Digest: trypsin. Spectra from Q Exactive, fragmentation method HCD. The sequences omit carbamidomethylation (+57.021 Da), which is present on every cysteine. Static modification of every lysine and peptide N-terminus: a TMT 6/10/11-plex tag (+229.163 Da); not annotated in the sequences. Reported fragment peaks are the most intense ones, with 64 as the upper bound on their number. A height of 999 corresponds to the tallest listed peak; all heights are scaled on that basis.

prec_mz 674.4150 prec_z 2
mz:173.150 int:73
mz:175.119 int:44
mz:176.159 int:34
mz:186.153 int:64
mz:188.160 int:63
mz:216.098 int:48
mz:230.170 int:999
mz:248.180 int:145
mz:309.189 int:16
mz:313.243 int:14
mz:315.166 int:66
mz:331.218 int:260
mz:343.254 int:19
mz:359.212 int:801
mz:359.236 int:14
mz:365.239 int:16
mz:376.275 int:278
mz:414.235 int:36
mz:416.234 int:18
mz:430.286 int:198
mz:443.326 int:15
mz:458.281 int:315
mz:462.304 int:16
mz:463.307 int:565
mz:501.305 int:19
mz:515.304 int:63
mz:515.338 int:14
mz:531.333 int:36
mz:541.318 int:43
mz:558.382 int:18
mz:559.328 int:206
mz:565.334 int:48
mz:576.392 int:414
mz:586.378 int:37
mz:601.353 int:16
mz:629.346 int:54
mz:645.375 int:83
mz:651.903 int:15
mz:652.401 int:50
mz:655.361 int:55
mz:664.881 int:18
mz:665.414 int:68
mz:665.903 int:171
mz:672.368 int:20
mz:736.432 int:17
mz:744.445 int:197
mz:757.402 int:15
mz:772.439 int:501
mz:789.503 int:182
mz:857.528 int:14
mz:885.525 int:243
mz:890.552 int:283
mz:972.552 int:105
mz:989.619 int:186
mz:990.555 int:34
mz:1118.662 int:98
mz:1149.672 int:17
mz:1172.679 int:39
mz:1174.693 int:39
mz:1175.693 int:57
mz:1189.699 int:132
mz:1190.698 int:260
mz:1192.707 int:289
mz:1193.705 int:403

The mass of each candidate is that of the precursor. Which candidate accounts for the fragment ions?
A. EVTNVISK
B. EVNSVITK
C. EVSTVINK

EVTNVISK, option A. Matching b and y ions: 12 for A, 6 for B and 6 for C.

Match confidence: confident
Fragment annotation: 376.275: y1; 463.307: y2; 576.392: y3; 789.503: y5; 890.552: y6; 989.619: y7; 359.212: b1; 458.281: b2; 559.328: b3; 772.439: b5; 885.525: b6; 972.552: b7; 558.382: y3-H2O; 541.318: b3-H2O; 655.361: b4-H2O; 331.218: a1; 430.286: a2; 531.333: a3; 744.445: a5; 857.528: a6; 665.414: precursor-H2O 2+; 665.903: precursor-NH3 2+; 216.098: internal-TN; 315.166: internal-VTN; 414.235: internal-VTNV; 230.170: whole tag